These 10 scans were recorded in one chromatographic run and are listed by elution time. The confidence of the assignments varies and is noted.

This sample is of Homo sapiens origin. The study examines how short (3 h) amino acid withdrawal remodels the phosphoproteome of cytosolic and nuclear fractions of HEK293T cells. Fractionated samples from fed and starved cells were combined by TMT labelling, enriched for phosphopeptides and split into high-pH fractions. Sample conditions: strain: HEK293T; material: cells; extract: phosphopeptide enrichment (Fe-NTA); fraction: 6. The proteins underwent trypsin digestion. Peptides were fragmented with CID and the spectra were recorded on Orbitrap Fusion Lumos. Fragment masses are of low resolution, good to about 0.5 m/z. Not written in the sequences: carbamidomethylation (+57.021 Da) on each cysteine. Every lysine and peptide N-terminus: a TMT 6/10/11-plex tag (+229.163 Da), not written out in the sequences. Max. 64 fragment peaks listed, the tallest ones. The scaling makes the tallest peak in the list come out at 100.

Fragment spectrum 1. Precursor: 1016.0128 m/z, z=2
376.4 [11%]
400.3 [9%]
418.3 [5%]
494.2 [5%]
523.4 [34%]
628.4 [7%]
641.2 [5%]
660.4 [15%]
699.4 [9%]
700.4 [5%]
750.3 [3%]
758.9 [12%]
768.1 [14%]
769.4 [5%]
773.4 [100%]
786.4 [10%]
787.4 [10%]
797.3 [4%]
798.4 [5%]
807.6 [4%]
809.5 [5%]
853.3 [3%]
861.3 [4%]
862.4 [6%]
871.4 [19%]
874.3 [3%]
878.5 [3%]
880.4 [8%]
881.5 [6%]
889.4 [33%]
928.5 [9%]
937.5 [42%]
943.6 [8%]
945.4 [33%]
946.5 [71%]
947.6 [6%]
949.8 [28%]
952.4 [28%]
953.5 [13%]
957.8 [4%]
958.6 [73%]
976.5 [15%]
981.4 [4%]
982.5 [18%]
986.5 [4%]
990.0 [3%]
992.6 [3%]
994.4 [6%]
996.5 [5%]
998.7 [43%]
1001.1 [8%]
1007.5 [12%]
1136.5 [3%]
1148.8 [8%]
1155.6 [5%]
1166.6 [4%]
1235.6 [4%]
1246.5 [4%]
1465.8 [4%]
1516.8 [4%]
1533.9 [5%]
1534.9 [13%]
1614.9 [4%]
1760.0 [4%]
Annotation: y7 797.3 | y10 1148.8 | b2 418.3 | b4 628.4 | b5 699.4 | b6 786.4 | b8-H2O 952.4 | b10-H3PO4 1136.5 | b14-H3PO4 1533.9 | b14-NH3 1614.9 | y3 or b2-H2O 400.3 | y14^2 or y15-H3PO4^2 758.9 | b8-H2O M+1 953.5
Ranking:
  STPLASPSPS[Phospho]PGRSPQR, 0.45
  STPLASPS[Phospho]PSPGRSPQR, 0.40
  STPLASPSPSPGRS[Phospho]PQR, 0.15
Positional isomers that this scan does not fully resolve.
Protein: Protein ELYS (AHCTF1, Q8WYP5); Species: Homo sapiens

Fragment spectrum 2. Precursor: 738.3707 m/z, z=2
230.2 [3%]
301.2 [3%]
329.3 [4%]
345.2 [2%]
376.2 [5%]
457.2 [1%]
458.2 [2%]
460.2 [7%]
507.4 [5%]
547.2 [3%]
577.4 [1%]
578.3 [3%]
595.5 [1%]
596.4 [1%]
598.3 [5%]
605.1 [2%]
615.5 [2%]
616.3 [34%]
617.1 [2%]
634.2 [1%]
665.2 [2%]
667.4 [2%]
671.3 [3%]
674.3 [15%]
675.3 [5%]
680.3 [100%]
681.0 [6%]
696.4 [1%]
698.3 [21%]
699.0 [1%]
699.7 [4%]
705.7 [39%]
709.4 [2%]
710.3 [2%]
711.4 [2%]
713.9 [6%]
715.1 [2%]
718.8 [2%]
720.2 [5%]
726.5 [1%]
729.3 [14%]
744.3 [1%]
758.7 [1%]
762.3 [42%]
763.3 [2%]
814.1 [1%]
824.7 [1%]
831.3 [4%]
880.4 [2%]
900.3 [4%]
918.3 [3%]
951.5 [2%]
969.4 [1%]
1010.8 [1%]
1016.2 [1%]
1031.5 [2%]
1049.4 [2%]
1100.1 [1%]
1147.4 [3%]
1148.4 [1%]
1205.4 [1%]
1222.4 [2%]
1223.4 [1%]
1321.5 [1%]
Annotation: y1 376.2 | y2 507.4 | y3 578.3 | y5 762.3 | y8 1147.4 | b1 329.3 | b2 460.2 | b3 547.2 | y6-H3PO4 831.3 | y7-H3PO4 918.3 | y8-H3PO4 1049.4 | b4-H3PO4 616.3 | b6-H2O 880.4 | a1 301.2 | precursor-H2O^2 729.3 | b4-H3PO4 M+1 617.1 | y5 M+1 763.3 | y8 M+1 1148.4
Ranking:
  VMSS[Phospho]PSAMK, 0.98
Chemical formula: C54[13C]8H109N12[15N]2O20PS2; Intensity explained: 34%; Protein: BRCA1-associated RING domain protein 1 (BARD1, Q99728); Species: Homo sapiens; Order taken from the database: P5-S6

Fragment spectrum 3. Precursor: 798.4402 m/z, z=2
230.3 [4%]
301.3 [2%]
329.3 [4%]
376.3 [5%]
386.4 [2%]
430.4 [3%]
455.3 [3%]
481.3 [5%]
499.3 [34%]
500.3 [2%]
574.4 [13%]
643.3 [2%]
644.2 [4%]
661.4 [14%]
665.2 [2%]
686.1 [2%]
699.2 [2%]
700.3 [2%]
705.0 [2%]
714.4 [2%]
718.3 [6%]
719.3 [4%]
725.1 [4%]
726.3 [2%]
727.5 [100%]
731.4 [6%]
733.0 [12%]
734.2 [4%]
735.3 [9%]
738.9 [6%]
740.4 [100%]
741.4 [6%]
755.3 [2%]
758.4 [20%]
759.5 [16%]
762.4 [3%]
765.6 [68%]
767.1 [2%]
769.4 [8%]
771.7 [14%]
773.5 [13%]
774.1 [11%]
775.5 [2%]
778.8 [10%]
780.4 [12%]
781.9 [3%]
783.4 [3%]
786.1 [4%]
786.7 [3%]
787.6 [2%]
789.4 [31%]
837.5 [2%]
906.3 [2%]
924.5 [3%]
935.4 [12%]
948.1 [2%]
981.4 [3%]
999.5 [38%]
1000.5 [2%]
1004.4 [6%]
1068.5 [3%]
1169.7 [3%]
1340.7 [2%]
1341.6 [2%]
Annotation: y1 376.3 | y3 574.4 | y4 661.4 | y7 999.5 | b1 329.3 | b6 935.4 | y4-H2O 643.3 | y8-H3PO4 1068.5 | y9-H3PO4 1169.7 | b3-H3PO4 499.3 | b6-H3PO4 837.5 | b7-H3PO4 924.5 | b7-H2O 1004.4 | a1 301.3 | y7 M+1 1000.5
Ranking:
  VTS[Phospho]PLQSPTK, 0.98
Chemical formula: C62[13C]8H121N14[15N]2O23P; Intensity explained: 21%; Protein: Pleckstrin homology domain-containing family A member 7 (PLEKHA7, Q6IQ23); Species: Homo sapiens; Order taken from the database: T2-S3, P4-Q6, P8-T9

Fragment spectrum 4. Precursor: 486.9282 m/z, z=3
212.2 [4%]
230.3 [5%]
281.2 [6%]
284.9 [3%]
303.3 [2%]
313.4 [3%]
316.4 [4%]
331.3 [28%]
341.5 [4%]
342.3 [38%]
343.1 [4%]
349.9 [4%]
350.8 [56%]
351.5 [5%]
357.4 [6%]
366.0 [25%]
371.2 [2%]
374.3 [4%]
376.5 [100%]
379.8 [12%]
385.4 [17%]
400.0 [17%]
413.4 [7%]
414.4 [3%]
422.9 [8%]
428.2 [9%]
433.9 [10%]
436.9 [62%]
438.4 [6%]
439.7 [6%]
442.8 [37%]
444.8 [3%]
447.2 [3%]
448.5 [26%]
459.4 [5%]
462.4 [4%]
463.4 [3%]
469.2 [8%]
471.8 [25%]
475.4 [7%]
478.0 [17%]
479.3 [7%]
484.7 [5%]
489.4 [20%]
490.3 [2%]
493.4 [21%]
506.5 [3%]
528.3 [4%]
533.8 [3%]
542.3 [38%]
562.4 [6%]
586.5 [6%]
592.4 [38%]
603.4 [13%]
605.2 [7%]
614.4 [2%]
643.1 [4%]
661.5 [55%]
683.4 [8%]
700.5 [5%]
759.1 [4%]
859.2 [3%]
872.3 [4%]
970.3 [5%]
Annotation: y1 376.5 | y2 489.4 | y3 603.4 | y4 700.5 | y4^2 350.8 | b3 592.4 | b6 970.3 | b7^2 542.3 | y3-NH3 586.5 | y5-H3PO4^2 385.4 | b4-H3PO4 661.5 | b5-H3PO4^2 379.8 | b6-H3PO4^2 436.9 | b7-H3PO4^2 493.4 | a1 303.3 | b1 or b4-H3PO4^2 331.3 | y2 M+1 490.3
Ranking:
  TFNS[Phospho]PNLK, 0.99
Chemical formula: C57[13C]8H106N13[15N]2O20P; Intensity explained: 56%; Protein: Roundabout homolog 1 (ROBO1, Q9Y6N7); Species: Homo sapiens; Order taken from the database: T1-N3

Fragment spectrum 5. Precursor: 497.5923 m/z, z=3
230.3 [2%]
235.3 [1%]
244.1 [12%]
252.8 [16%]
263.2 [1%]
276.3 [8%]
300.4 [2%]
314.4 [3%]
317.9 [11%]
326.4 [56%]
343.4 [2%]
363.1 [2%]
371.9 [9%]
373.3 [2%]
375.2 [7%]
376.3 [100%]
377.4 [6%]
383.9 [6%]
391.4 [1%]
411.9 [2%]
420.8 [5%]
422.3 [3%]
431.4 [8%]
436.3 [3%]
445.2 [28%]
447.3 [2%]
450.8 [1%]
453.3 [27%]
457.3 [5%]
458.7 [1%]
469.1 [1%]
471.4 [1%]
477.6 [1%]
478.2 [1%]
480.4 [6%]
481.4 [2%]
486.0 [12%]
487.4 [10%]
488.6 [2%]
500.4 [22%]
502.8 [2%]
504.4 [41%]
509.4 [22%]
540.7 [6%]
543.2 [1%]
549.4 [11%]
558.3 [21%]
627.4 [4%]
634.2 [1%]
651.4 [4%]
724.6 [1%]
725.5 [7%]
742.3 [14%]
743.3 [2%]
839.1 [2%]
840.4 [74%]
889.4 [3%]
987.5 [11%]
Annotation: y1 376.3 | y2 504.4 | y2^2 252.8 | y3 651.4 | y3^2 326.4 | y4^2 383.9 | b2 457.3 | b4 725.5 | b5 840.4 | b5^2 420.8 | b6 987.5 | b7^2 558.3 | y2-NH3 487.4 | b4-H3PO4 627.4 | b4-H3PO4^2 314.4 | b5-H3PO4^2 371.9 | b5-H2O^2 411.9 | b6-H3PO4^2 445.2 | b7-H2O^2 549.4 | y1 M+1 377.4
Ranking:
  LNT[Phospho]SDFQK, 0.80
  LNTS[Phospho]DFQK, 0.20
Positional isomers that this scan does not fully resolve.
Protein: Proline-rich AKT1 substrate 1 (AKT1S1, Q96B36); Species: Homo sapiens

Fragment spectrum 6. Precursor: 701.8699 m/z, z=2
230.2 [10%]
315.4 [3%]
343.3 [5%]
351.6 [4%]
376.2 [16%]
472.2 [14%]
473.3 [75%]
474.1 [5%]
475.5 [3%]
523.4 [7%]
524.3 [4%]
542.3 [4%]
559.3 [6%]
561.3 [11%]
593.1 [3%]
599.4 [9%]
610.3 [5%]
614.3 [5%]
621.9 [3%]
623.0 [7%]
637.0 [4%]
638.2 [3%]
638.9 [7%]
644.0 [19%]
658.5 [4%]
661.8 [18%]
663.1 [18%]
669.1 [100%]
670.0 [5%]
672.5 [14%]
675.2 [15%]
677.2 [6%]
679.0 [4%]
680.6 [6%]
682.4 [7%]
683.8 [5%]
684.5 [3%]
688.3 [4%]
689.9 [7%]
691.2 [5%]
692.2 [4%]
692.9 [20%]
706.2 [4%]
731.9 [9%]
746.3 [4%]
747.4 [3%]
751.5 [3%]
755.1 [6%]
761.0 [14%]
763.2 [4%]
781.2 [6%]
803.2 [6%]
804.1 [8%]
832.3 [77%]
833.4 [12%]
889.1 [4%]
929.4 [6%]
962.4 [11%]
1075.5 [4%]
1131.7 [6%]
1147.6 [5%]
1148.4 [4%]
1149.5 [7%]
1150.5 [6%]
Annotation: y1 376.2 | y2 473.3 | b1 343.3 | b2 472.2 | b3 559.3 | b4 706.2 | y3-H3PO4 542.3 | y4-H3PO4 599.4 | y7-H3PO4 962.4 | b4-H2O 688.3 | b6-H3PO4 832.3 | b7-H3PO4 929.4 | a1 315.4 | precursor-H2O^2 692.9
Ranking:
  IESFGS[Phospho]PK, 0.99
Chemical formula: C55[13C]8H102N11[15N]2O20P; Intensity explained: 37%; Protein: E3 SUMO-protein ligase RanBP2 (RANBP2, P49792); Species: Homo sapiens; Order taken from the database: G5-S6

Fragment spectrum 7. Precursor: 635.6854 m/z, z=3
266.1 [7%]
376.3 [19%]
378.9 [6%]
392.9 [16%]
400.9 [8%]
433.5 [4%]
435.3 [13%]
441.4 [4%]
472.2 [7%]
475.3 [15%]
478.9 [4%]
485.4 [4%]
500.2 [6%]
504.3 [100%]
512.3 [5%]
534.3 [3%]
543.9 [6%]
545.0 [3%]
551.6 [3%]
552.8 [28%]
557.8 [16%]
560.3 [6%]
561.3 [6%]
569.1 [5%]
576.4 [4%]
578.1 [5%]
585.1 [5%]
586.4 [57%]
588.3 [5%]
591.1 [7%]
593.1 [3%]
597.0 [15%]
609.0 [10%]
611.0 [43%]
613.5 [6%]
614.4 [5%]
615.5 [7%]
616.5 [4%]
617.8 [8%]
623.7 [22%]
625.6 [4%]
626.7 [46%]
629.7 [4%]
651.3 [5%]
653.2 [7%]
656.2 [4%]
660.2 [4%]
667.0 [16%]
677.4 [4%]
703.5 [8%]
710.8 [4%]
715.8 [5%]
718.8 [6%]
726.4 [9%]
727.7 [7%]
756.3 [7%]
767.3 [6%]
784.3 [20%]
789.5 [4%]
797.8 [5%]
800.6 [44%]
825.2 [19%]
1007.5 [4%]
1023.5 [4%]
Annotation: y1 376.3 | y2 475.3 | y4 703.5 | y5 800.6 | y9^2 626.7 | b2 485.4 | b5 784.3 | b5^2 392.9 | b6^2 441.4 | b10^2 651.3 | y3-H2O 586.4 | y6-H3PO4^2 435.3 | y8-H3PO4 1023.5 | y9-H2O^2 617.8 | b8-H3PO4^2 504.3 | b11-H3PO4^2 667.0
Ranking:
  RVPAMPGS[Phospho]PVEVK, 0.99
Chemical formula: C76[13C]8H144N19[15N]2O24PS; Intensity explained: 51%; Protein: Protein CBFA2T2 (CBFA2T2, O43439); Species: Homo sapiens; Order taken from the database: R1-V2, P3-A4, G7-S8

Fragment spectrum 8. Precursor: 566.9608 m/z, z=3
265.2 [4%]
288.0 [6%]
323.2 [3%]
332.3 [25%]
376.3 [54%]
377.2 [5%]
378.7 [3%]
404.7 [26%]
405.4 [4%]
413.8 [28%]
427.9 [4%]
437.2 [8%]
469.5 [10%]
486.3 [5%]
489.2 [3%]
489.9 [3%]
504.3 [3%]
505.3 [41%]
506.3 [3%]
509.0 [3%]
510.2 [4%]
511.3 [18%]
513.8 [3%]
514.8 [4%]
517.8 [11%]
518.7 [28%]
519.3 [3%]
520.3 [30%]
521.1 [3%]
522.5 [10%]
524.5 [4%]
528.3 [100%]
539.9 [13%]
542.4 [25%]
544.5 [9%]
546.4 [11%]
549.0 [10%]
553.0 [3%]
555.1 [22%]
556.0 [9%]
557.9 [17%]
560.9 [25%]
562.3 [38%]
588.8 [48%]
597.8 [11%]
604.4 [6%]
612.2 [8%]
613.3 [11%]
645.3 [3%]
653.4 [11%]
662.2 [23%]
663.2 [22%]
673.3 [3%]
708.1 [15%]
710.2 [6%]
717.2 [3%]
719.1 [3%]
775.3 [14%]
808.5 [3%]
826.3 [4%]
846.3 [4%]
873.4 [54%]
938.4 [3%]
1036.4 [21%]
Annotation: y1 376.3 | y2 505.3 | y3 562.3 | y4^2 332.3 | y5^2 413.8 | b2 510.2 | b4 710.2 | b5 873.4 | b5^2 437.2 | b6 1036.4 | b6^2 518.7 | b8^2 597.8 | b9^2 662.2 | y4-H2O 645.3 | y5-H2O^2 404.7 | b6-H3PO4 938.4 | b7-H3PO4^2 520.3 | b8-H3PO4^2 549.0 | b8-H2O^2 588.8 | b9-H3PO4^2 613.3 | b9-H2O^2 653.4 | y1 M+1 377.2 | y2 M+1 506.3
Ranking:
  S[Phospho]ISLYYTGEK, 0.70
  SIS[Phospho]LYYTGEK, 0.30
Positional isomers that this scan does not fully resolve.
Protein: Nucleolin (NCL, P19338); Species: Homo sapiens

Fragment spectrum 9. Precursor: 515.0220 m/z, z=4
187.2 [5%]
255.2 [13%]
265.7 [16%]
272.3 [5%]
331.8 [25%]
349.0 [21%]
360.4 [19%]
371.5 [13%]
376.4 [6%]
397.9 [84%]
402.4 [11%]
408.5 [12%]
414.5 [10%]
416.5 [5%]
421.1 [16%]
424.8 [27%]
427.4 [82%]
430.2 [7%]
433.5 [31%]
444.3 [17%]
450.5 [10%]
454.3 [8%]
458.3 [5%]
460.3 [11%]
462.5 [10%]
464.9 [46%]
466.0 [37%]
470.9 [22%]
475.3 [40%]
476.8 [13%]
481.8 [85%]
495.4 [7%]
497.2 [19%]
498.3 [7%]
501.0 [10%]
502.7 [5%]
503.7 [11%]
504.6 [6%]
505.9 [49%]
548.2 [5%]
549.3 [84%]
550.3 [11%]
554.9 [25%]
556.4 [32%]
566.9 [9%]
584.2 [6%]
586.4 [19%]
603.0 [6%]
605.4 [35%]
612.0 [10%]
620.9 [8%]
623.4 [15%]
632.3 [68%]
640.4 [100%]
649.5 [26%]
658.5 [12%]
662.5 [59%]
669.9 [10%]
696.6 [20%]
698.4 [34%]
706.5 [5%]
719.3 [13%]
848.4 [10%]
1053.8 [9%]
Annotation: y1 376.4 | y2 433.5 | y3^2 265.7 | y5^2 397.9 | y6^2 454.3 | y8^2 554.9 | y9^2 605.4 | y10^2 669.9 | y11^2 698.4 | b2 450.5 | b3 549.3 | b4 662.5 | b5 719.3 | b6 848.4 | b7^2 475.3 | b10^2 632.3 | y2-NH3 416.5 | y7-H3PO4^2 462.5 | y8-H3PO4^2 505.9 | y9-H3PO4^2 556.4 | y10-H3PO4^2 620.9 | y11-H3PO4^2 649.5 | b9-H2O^2 566.9 | b10-H2O^2 623.4 | b3 M+1 550.3
Ranking:
  GYVLGETSNLPS[Phospho]PGK, 0.99
Chemical formula: C83[13C]8H148N19[15N]2O30P; Intensity explained: 48%; Protein: DNA-dependent metalloprotease SPRTN (SPRTN, Q9H040); Species: Homo sapiens; Order taken from the database: G1-Y2, S8-N9, P11-S12

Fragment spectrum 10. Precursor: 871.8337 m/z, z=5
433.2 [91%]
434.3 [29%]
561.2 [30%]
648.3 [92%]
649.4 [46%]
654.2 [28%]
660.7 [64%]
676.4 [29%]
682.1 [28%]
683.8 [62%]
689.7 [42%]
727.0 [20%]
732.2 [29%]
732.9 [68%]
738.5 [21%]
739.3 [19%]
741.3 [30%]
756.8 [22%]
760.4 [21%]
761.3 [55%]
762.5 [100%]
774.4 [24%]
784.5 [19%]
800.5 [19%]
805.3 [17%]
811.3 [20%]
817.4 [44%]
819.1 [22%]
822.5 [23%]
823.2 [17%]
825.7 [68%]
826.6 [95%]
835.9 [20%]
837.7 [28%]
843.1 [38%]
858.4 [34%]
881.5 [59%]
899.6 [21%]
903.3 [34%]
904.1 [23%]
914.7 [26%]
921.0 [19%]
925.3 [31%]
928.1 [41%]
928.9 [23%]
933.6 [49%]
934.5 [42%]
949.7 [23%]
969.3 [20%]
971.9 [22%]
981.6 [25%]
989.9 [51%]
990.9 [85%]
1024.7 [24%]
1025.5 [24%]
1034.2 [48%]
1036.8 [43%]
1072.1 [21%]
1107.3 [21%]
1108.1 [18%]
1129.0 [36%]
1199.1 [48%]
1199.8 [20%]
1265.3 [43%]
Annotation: y2 433.2 | y3 561.2 | y4 648.3 | y5 761.3 | y12^2 774.4 | y14^2 914.7 | y16^2 1036.8 | y17^2 1072.1 | b13^2 933.6 | b14^2 989.9 | b16^2 1107.3 | y2 M+1 434.3 | y4 M+1 649.4
Ranking:
  KFQDLSEGSSISQLSFAEDIS[Phospho]ADEDDQILSQGK, 0.60
  KFQDLSEGSSISQLS[Phospho]FAEDISADEDDQILSQGK, 0.10
  KFQDLSEGSS[Phospho]ISQLSFAEDISADEDDQILSQGK, 0.05
  KFQDLSEGS[Phospho]SISQLSFAEDISADEDDQILSQGK, 0.05
  something unlisted, 0.20
Positional isomers that this scan does not fully resolve.